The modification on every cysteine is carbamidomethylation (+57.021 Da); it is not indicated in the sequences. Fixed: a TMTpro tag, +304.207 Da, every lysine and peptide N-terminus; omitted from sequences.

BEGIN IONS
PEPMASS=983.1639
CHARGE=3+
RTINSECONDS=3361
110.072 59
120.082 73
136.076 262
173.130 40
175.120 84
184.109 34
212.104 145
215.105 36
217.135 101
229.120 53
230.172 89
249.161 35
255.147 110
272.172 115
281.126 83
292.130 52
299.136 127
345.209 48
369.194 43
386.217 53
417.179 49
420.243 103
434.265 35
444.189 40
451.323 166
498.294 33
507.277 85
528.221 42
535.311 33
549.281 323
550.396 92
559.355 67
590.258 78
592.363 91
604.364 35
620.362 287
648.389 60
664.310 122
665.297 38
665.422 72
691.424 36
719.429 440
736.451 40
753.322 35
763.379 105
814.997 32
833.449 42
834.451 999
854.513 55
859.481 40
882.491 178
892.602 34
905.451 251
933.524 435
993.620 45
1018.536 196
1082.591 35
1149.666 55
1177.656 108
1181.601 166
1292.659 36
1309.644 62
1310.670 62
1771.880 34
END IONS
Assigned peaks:
- b5, 834.451
- b4, 719.429
- b6, 933.524
- y4, 549.281
- b3, 620.362
- Y immonium, 136.076
- y8, 905.451
- y9, 1018.536
- y10, 1181.601
- internal-PN, 212.104
- internal-PNS, 299.136
- y5, 664.310
- y2, 272.172
- y2-17, 255.147
- b8, 1177.656
- y6, 763.379
- b1, 420.243
- a3, 592.363
- b2, 507.277
- y1, 175.120
- internal-PNS-18, 281.126
- internal-PNSYQ, 590.258
- F immonium, 120.082
- y3, 386.217
- internal-YQ, 292.130
- y3-17, 369.194
- internal-VD, 215.105
- internal-PNSYQY, 753.322
- internal-PN-28, 184.109
Leading candidate: DSLVDVPFPNSYQYIAAVDYNPR
How sure: fairly high
Modified residues: only the fixed ones
Formula: C129[13C]7H200N30[15N]2O41
Precursor error: -0.9 ppm
Share of listed intensity explained: 72%
Source protein: Adhesion G protein-coupled receptor L3 (Adgrl3, Q80TS3)
Position in protein: 418-440

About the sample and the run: The sample material stems from Mus musculus. The sample: material: medial prefrontal cortex. Enzymatic digestion was performed using trypsin. The spectra were recorded on Orbitrap Fusion Lumos.